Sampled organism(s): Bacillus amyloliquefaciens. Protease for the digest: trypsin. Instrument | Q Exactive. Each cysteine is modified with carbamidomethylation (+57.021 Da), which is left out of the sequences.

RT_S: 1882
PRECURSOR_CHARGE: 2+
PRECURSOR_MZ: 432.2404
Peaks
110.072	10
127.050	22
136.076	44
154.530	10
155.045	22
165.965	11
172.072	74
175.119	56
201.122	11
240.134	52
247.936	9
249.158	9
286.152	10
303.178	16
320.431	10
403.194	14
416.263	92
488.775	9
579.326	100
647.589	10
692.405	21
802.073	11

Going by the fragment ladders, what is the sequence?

Precursor m/z 432.2404, charge 2+, neutral mass 862.466 Da.

The y ions, taken from the C-terminus, build up from water plus a proton (19.018):
y1 175.119: +156.101 = R
y2 303.178: +128.059 = Q
y3 416.263: +113.085 = L/I
y4 579.326: +163.063 = Y
y5 692.405: +113.079 = L/I
The last y ion falls 171.07 short of MH+, which corresponds to a gap that may be G + N (this step gives no order)

Partial sequence: <171.07>LYLQR. Any L could be I.

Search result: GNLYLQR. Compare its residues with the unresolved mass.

171.07 = GN (calculated 171.064)
The peptide's calculated mass is 862.466 Da.

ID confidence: 99%
Fragment matches: 175.119 -> y1 +R, 303.178 -> y2 +Q, 416.263 -> y3 +L, 579.326 -> y4 +Y, 692.405 -> y5 +L, 172.072 -> b2 +GN, 286.152 -> y2-NH3, 155.045 -> b2-NH3, 136.076 -> Imm-Y